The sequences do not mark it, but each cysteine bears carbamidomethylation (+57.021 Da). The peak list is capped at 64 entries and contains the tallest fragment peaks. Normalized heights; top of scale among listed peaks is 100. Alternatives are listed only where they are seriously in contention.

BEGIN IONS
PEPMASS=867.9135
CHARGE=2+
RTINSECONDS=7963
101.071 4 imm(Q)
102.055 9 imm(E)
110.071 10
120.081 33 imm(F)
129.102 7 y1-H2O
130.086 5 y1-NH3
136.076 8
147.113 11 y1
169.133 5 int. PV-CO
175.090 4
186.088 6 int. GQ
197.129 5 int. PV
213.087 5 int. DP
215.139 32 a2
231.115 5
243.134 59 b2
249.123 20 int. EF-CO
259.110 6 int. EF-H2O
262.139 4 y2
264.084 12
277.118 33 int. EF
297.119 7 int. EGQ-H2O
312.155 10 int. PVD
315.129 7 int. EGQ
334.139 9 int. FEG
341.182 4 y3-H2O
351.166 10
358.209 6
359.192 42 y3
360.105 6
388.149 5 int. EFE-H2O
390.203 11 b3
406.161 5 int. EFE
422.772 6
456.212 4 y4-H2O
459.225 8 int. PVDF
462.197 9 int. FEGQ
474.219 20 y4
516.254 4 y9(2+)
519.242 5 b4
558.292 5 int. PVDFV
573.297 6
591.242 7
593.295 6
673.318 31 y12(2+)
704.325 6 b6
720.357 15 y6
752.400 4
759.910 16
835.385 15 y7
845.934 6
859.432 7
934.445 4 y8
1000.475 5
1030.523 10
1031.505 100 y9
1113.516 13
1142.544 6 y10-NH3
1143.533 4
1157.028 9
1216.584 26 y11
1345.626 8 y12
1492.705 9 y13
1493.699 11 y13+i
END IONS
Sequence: IEFEGQPVDFVDPN[+0.9840]K [high, 99%]
Modified residues: deamidation on N14
Chemical formula: C79H115N17O27
Intensity explained: 80%
Organism: Homo sapiens
Precursor neutral mass: 1733.812 Da

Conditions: The specimen is from Homo sapiens. Sample details: method: Q Exactive, LC-MS/MS. The protease used was trypsin. MS/MS fragmentation: HCD.